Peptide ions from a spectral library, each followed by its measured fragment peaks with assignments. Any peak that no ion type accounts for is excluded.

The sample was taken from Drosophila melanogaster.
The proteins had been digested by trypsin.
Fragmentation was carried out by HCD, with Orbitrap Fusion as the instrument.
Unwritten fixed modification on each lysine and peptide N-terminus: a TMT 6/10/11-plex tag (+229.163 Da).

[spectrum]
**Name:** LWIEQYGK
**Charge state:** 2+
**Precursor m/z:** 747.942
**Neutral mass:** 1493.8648
Mass, relative abundance, assignment
136.0757, 367, immonium Y
230.1699, 1000, tag ion
315.2588, 143, a1
343.2537, 268, b1
376.2751, 461, y1
433.2965, 106, y2
501.3384, 34, a2
529.3331, 169, b2
596.3600, 92, y3
642.4167, 65, b3
724.4183, 67, y4
771.4596, 66, b4
853.4604, 102, y5
899.5170, 50, b5
966.5431, 66, y6
1152.6226, 75, y7
Match probability: 99%

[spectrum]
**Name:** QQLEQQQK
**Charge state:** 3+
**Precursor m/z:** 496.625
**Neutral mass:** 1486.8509
Mass, relative abundance, assignment
230.1702, 270, tag ion
240.0979, 183, int(EQ-H2O)
243.1339, 19, int(LE)
244.1574, 30, y2-NH3++
257.1244, 29, int(QQ)
258.1083, 21, int(EQ)
330.2338, 66, a1
358.2286, 347, b1
376.2753, 571, y1
458.2924, 127, a2
469.2609, 38, b2-NH3
486.2873, 1000, b2
486.3213, 42, y2-H2O
487.3072, 171, y2-NH3
504.3344, 405, y2
571.3767, 143, a3
582.3450, 46, b3-NH3
599.3715, 433, b3
614.3834, 29, y3-H2O
615.3663, 184, y3-NH3
632.3932, 168, y3
700.4195, 103, a4
711.3873, 15, b4-NH3
728.4144, 388, b4
743.4249, 85, y4-NH3
760.4518, 50, y4
828.4784, 27, a5
856.4734, 75, b5
889.4950, 14, y5
Match probability: 99%

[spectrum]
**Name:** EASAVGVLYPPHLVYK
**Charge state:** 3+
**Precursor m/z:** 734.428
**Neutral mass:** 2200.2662
Mass, relative abundance, assignment
136.0755, 289, immonium Y
207.1237, 47, int(PH-CO)
223.1549, 96, int(HL-CO)
230.1696, 427, tag ion
235.1184, 218, int(PH)
251.1496, 108, int(HL)
331.2169, 33, a1
332.1706, 56, int(PPH)
348.2019, 51, int(PHL)
350.2177, 28, int(HLV)
359.2118, 78, b1
376.2746, 356, y1
430.2490, 67, b2
444.7775, 131, y5++
445.2546, 101, int(PPHL)
447.2709, 32, int(PHLV)
493.3036, 84, y6++
517.2806, 125, b3
539.3377, 493, y2
541.8302, 304, y7++
544.3225, 75, int(PPHLV)
560.3224, 51, a4
570.3071, 40, b4-H2O
588.3176, 337, b4
638.4059, 550, y3
659.3906, 43, a5
687.3861, 288, b5
707.3849, 31, int(PPHLVY)
726.3979, 37, b6-H2O
744.4072, 1000, b6
751.4898, 418, y4
815.4811, 133, a7
843.4754, 837, b7
888.5488, 215, y5
956.5591, 522, b8
985.6011, 257, y6
1082.6532, 157, y7
1083.6564, 158, y7 iso1
1091.6273, 46, a9
1119.6215, 131, b9
Match probability: 99%

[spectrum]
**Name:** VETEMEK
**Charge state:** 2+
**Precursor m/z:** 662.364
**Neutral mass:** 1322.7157
Mass, relative abundance, assignment
230.1699, 1000, tag ion
301.2433, 285, a1
329.2382, 298, b1
342.1292, 16, int(ETE-H2O)
360.1396, 15, int(ETE)
376.2752, 351, y1
430.2858, 81, a2
458.2808, 320, b2
487.3073, 20, y2-H2O
505.3180, 159, y2
531.3337, 46, a3
541.3179, 15, b3-H2O
559.3284, 125, b3
636.3585, 263, y3
653.3599, 99, precursor-H2O++
660.3767, 90, a4
670.3605, 28, b4-H2O
688.3710, 349, b4
747.3901, 25, y4-H2O
765.4011, 127, y4
791.4167, 39, a5
819.4117, 176, b5
848.4374, 17, y5-H2O
866.4488, 255, y5
920.4597, 52, a6
948.4542, 213, b6
977.4810, 65, y6-H2O
995.4913, 315, y6
Match probability: 99%